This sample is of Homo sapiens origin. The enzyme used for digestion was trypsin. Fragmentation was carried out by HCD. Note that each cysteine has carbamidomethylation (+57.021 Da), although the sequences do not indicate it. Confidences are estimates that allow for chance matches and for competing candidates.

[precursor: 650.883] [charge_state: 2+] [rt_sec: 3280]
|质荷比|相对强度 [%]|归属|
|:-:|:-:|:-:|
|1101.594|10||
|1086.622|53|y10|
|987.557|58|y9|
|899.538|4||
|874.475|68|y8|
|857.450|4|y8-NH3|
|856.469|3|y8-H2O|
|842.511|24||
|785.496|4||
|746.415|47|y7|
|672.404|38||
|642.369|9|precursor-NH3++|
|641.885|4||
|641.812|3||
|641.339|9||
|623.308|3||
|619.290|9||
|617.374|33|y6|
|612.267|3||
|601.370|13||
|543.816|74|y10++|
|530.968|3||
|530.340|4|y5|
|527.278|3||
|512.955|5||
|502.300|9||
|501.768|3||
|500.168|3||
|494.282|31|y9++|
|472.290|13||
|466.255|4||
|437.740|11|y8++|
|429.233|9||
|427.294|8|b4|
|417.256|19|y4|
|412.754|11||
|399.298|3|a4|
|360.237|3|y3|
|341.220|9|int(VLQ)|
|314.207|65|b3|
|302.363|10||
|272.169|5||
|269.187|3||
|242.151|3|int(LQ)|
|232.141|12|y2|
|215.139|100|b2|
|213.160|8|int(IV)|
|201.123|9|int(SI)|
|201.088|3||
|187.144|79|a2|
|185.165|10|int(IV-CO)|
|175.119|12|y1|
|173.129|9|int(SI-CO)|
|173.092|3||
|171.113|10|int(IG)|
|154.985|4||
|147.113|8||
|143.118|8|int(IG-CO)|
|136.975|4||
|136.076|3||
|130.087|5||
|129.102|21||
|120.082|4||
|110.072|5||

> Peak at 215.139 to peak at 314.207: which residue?
The observed gap, 99.068, agrees with the residue mass of valine (V), 99.068.

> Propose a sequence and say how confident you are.
TIVLQESIGKGR
Assignment confidence: confident
Lower-ranked matches: none found

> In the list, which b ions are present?
b2, b3 and b4.

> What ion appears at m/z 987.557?
The peak at m/z 987.557 comes from y9, that is, the last 9 residues (LQESIGKGR), charge 1+.

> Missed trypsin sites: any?
1 left uncut: after K10.

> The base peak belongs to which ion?
Peak at m/z 215.139, assigned b2: the first 2 residues (TI), charge 1+.